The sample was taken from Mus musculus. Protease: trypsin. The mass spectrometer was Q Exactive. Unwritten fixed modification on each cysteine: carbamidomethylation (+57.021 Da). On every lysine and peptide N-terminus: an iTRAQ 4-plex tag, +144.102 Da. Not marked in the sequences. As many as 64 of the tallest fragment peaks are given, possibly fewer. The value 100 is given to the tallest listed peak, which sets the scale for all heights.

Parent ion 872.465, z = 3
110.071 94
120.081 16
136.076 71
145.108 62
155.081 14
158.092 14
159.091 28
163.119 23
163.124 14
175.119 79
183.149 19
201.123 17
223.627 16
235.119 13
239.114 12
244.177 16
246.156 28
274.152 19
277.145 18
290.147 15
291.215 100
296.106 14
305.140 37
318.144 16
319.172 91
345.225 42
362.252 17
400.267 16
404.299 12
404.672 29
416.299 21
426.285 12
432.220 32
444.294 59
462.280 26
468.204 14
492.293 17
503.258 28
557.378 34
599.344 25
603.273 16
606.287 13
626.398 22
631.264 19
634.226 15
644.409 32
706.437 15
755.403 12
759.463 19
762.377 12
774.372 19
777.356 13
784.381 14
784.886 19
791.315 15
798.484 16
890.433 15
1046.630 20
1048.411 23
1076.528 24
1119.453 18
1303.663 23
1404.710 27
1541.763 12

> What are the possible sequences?
- VTVISPGYIHTNLSVNAVTADGSR, very high

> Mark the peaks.
immonium H	110.071
immonium Y	136.076
tag ion	145.108
int PG	155.081
y1-NH3	158.092
y1	175.119
int TV	201.123
int HT	239.114
b1	244.177
int PGY	318.144
y3	319.172
b2	345.225
a3	416.299
b3-H2O	426.285
b3	444.294
b4	557.378
y6	606.287
b5-H2O	626.398
b5	644.409
y15-H2O++	762.377
b7	798.484
y9	890.433
y11	1076.528
y13	1303.663
y14	1404.710
y15	1541.763

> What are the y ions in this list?
y1, y3, y6, y9, y11, y13, y14 and y15.

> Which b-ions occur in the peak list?
b1, b2, b3, b4, b5 and b7.

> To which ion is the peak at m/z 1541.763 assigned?
m/z 1541.763 is identified as y15, representing the last 15 residues (HTNLSVNAVTADGSR), charge 1+.

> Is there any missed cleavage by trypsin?
None present.